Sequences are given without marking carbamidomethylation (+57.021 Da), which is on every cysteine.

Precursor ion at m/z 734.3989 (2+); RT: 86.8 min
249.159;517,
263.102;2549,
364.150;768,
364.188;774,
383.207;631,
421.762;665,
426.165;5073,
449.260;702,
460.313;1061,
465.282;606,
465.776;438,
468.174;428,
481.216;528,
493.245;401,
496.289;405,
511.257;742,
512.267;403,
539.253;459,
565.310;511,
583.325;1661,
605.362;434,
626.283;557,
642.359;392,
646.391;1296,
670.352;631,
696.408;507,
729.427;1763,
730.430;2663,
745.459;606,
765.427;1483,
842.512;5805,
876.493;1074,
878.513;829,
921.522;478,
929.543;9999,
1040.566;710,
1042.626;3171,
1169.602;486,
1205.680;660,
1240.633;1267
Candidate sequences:
* FDYISPVWLSIK (0.99)
Modified residues: none
Elemental formula: C73H106N14O18
Mass error: +1.6 ppm
Backbone bonds with an ion: 7 of 11
Marked peaks:
929.543  y8
842.512  y7
426.165  b3
1042.626  y9
263.102  b2
583.325  internal-PVWLS
646.391  y5
460.313  y4
364.188  internal-YIS
511.257  a4
421.762  y7(2+)
1205.680  y10
383.207  internal-PVW
745.459  y6
626.283  b5
696.408  internal-PVWLSI
539.253  b4
496.289  internal-PVWL

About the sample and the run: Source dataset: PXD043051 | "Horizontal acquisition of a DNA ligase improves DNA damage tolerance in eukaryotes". Sample source (organism): Adineta vaga. Experimental condition: material: whole animal soluble protein extract. Enzyme: trypsin. For these measurements the instrument was timsTOF Pro.